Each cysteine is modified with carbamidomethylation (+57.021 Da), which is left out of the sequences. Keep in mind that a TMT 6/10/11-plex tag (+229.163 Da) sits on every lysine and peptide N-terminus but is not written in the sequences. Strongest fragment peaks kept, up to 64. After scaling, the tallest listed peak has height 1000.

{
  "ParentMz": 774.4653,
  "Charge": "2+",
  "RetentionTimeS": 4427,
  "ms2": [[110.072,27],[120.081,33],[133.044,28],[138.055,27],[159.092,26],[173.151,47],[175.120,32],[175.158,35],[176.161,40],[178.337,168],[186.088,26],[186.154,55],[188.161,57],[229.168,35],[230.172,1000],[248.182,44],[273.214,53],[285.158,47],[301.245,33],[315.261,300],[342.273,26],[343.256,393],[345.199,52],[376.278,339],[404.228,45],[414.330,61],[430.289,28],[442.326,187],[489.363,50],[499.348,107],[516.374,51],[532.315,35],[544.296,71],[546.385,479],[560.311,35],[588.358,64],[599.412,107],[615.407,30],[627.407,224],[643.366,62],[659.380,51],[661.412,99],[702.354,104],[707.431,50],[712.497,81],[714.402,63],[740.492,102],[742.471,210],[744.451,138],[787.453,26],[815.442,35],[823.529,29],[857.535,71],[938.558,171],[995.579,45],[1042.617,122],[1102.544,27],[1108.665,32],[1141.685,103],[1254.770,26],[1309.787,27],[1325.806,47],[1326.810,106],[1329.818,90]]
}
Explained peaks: 230.172 is tag ion | 285.158 is int(VGQ) | 315.261 is a1 | 343.256 is b1 | 376.278 is y1 | 414.330 is a2 | 442.326 is b2 | 489.363 is y2 | 499.348 is b3 | 546.385 is y3 | 599.412 is a4 | 627.407 is b4 | 661.412 is y4 | 712.497 is a5 | 740.492 is b5 | 742.471 is p-CH4SO++ | 744.451 is y5-CH4SO | 823.529 is b6-CH4SO | 857.535 is y6-CH4SO | 938.558 is b7-CH4SO | 995.579 is b8-CH4SO | 1042.617 is y8-CH4SO | 1108.665 is b9-CH4SO | 1141.685 is y9-CH4SO
Proposed sequence: IVGQLM(+15.99)DGLK
Confidence: confident
Theoretical neutral mass: 1546.9158 Da
Precursor mass error: +0.1 ppm
Matched intensity: 70%
Backbone bonds with an ion: 9 of 9
Protein: Autotaxin (ENPP2, Q13822)
Protein positions: 335-344
Precursor neutral mass: 1546.916 Da
Looks chimeric with: EANVACLDLGFQQGADTQR, 3+, precursor 774.72. Ions: 175.120 is y1 | 404.228 is y3 | 544.296 is b3 | 643.366 is b4 | 714.402 is b5 | 1102.544 is b8

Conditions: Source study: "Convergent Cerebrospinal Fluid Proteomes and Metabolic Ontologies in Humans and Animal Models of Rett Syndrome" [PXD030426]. Species listed for the study: Homo sapiens and Rattus norvegicus. The peptides result from digestion with trypsin. Tandem mass spectra were obtained on Orbitrap Fusion Lumos by means of HCD fragmentation.